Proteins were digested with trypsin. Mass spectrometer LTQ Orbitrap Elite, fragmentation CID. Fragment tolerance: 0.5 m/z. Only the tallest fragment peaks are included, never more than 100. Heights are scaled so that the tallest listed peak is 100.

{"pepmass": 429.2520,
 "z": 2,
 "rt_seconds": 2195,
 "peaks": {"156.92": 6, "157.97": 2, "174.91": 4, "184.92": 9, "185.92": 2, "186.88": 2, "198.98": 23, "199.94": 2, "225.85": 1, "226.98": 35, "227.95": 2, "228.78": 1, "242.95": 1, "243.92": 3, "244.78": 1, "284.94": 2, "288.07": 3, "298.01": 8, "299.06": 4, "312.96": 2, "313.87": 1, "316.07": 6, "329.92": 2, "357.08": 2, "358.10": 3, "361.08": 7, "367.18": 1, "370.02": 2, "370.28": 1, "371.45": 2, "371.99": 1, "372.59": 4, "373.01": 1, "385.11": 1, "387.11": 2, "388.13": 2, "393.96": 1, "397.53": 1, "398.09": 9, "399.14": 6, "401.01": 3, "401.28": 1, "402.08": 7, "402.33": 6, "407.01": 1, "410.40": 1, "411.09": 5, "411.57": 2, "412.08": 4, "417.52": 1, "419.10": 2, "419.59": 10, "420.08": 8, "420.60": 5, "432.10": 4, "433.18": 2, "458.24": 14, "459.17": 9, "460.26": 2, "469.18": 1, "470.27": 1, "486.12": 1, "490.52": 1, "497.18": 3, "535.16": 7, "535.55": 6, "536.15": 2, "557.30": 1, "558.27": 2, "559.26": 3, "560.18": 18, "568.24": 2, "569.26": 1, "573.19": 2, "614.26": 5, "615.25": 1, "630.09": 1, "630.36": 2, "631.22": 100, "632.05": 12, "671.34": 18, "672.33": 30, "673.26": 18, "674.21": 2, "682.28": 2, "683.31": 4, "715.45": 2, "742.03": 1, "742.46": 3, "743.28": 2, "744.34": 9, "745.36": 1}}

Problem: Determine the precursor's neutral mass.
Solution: 856.489 Da, obtained as 2 × (m/z − 1.00728).

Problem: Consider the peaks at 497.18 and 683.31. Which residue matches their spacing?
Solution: Gap 186.13: tryptophan (W), residue mass 186.08.

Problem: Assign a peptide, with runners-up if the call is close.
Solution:
1) ILAQAWR (confidence 98%)

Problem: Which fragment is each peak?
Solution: y5 (631.22), b2 (226.98), a2 (198.98), y4 (560.18), y5 iso1 (632.05), y6 (744.34), prec-H2O^2+ (420.08), b3 (298.01), y2 (361.08), y5^2+ (316.07), y5-NH3 (614.26), y3 (432.10), b6 (683.31), b5 (497.18), y3 iso1 (433.18), y5-NH3 iso1 (615.25), y6 iso1 (745.36)

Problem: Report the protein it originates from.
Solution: Peptidase (A4U53_34435, A0A179BB10, Rhizobium leguminosarum), residues 342 to 348; it is shared, with other genes numbering 17.

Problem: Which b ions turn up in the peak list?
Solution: b2, b3, b5 and b6.